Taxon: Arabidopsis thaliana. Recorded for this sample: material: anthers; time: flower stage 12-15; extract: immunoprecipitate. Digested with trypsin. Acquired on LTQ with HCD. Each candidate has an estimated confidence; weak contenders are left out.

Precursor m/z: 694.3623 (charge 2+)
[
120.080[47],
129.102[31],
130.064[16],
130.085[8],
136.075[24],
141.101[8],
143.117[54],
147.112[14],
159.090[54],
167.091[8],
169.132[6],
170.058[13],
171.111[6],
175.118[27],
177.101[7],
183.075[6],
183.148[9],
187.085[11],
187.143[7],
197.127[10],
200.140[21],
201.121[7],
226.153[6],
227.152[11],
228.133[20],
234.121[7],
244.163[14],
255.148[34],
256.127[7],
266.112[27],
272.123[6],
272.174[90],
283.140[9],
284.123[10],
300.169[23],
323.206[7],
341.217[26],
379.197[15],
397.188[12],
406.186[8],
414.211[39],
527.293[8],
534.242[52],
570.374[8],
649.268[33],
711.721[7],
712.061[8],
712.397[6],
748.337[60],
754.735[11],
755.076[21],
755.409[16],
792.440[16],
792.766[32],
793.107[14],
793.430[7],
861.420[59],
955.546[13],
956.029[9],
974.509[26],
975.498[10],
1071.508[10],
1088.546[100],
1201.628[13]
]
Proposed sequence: WINLLVDQGC(+71.04)R
P(correct): 0.75
Fragment matches: 175.118: y1, 406.186: y3, 534.242: y4, 649.268: y5, 748.337: y6, 861.420: y7, 974.509: y8, 1088.546: y9, 1201.628: y10, 300.169: b2, 414.211: b3, 527.293: b4, 397.188: b3-NH3, 272.174: a2, 200.140: int(IN-CO), 228.133: int(IN), 341.217: int(INL), 159.090: imm W